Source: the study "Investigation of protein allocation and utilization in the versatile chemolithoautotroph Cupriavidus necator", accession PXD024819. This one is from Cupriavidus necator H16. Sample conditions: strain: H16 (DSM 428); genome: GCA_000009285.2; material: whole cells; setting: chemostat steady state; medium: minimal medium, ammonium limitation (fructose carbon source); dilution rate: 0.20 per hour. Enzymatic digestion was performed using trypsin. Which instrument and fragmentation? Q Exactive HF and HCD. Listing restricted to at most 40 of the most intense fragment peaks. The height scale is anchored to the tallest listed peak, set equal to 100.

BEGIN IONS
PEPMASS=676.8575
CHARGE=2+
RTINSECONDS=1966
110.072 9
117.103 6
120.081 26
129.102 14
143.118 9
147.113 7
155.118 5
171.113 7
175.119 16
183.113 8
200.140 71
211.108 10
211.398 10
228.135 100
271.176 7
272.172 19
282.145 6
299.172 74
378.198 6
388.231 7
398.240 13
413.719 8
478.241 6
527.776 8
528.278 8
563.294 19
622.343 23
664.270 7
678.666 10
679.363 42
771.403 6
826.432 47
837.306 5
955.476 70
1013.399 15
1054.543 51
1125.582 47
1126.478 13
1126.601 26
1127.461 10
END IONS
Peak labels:
* 175.12 = y1
* 388.23 = y3
* 622.34 = y5
* 679.36 = y6
* 826.43 = y7
* 413.72 = y7²⁺
* 955.48 = y8
* 478.24 = y8²⁺
* 1054.54 = y9
* 527.78 = y9²⁺
* 1125.58 = y10
* 563.29 = y10²⁺
* 228.14 = b2
* 299.17 = b3
* 398.24 = b4
* 211.11 = b2-NH3
* 282.15 = b3-NH3
* 200.14 = a2
* 271.18 = a3
* 143.12 = int. AV-CO
* 171.11 = int. AV
* 110.07 = Imm-H
* 120.08 = Imm-F
* 528.28 = y9²⁺+i
Candidate: NLAVEFGPHNVR, 0.99
PTMs: none
Molecular formula: C60H93N19O17
Precursor mass error: +0.6 ppm
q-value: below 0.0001
Protein match: Dehydrogenase with different specificities (H16_B1240, Q0K1U4)
Position in protein: 173-184
Observed mass: 1351.700 Da
Residues whose order the peaks leave open: N1-L2, P8-H9, N10-V11